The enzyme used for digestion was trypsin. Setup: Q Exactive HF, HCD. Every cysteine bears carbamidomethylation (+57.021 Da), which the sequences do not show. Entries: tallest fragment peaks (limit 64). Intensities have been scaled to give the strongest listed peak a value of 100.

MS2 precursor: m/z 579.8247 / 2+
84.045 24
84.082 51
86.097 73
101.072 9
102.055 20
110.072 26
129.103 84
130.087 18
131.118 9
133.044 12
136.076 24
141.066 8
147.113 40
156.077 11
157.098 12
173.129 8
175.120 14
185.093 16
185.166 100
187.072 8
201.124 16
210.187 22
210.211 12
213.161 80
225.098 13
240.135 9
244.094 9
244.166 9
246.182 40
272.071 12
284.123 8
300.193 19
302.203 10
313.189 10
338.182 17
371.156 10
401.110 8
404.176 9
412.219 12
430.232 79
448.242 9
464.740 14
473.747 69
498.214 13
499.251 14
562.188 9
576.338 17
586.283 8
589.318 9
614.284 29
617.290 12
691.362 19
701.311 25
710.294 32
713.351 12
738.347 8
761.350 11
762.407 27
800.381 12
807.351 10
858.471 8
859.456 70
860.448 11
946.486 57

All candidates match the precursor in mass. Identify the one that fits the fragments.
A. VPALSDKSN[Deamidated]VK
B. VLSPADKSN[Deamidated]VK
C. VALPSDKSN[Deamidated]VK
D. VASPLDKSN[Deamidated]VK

B.

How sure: 95%
Annotated peaks: y1+ +K at 147.113, y2+ +V at 246.182, y4+ +SN[Deamidated] at 448.242, y5+ +K at 576.338, y6+ +D at 691.362, y7+ +A at 762.407, y8+ +P at 859.456, y8++ at 430.232, y9+ +S at 946.486, y9++ at 473.747, b2+ +VL at 213.161, b3+ +S at 300.193, y1-H2O+ at 129.103, y1-NH3+ at 130.087, y9-H2O++ at 464.740, a2+ at 185.166, internal-SP-CO at 157.098, internal-LS-CO at 173.129, internal-SP at 185.093, internal-AD at 187.072, internal-LS at 201.124, internal-PAD at 284.123, internal-SPAD at 371.156, internal-PADK at 412.219, internal-PADKS at 499.251, internal-PADKSN[Deamidated] at 614.284, Imm-K-NH3 at 84.082, Imm-L/I at 86.097